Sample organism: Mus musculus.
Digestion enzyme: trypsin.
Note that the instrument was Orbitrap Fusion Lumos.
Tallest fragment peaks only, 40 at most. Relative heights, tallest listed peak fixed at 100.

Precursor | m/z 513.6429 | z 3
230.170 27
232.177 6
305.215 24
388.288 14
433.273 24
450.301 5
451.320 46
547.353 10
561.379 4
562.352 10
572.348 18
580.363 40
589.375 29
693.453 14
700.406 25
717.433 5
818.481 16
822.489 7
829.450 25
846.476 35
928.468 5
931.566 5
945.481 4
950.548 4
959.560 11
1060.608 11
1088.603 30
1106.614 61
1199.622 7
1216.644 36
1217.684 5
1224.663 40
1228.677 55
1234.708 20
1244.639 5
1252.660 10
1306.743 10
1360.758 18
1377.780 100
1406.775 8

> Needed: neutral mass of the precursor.
Take the m/z, subtract 1.00728, multiply what remains by 3, and you get 1537.907 Da.

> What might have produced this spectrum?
{"(tmtpro)-QRQELEK(tmtpro)": "99%"}

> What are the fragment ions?
- intact tag, 305.215
- b1, 433.273
- y1, 451.320
- a2, 561.379
- y2-H2O, 562.352
- b2-NH3, 572.348
- y2, 580.363
- b2, 589.375
- y3, 693.453
- b3-NH3, 700.406
- b3, 717.433
- a4, 818.481
- y4, 822.489
- b4-NH3, 829.450
- b4, 846.476
- a5, 931.566
- y5, 950.548
- b5, 959.560
- a6, 1060.608
- b6, 1088.603